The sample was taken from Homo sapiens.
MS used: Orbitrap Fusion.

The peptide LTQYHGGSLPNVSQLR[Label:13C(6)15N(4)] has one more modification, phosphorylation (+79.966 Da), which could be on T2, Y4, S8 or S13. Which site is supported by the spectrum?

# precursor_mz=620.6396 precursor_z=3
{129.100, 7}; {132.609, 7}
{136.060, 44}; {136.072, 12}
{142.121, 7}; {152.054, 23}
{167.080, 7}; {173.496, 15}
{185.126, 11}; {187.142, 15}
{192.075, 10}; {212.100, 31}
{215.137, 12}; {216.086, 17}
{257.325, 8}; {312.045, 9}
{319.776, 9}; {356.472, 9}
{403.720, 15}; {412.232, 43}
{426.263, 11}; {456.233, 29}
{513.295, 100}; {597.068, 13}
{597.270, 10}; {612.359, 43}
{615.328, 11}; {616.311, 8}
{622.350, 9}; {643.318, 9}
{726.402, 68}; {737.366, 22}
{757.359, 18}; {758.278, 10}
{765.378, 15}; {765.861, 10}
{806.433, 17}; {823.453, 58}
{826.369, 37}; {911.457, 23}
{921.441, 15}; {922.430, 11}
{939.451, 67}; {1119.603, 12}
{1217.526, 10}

S8 is the modified position, so the peptide reads LTQYHGGS[Phospho]LPNVSQLR[Label:13C(6)15N(4)]. Judged by b5 at 643.318 and b7 at 757.359, the fit is to S8 and not to Y4. A fit to y4 at 513.295, y6 at 726.402 and y7 at 823.453 is obtained with S8 and not with S13. Modification at S8 explains b2 at 215.137, b5 at 643.318 and b7 at 757.359; modification at T2 does not.

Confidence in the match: 99%
Assigned peaks: 136.072 -> imm. Y, 185.126 -> y1, 187.142 -> a2, 212.100 -> internal PN, 215.137 -> b2, 403.720 -> y7-NH3++, 412.232 -> y7++, 426.263 -> y3, 513.295 -> y4, 612.359 -> y5, 643.318 -> b5, 726.402 -> y6, 757.359 -> b7, 806.433 -> y7-NH3, 823.453 -> y7, 826.369 -> b8-H3PO4, 939.451 -> b9-H3PO4, 1119.603 -> y11-H3PO4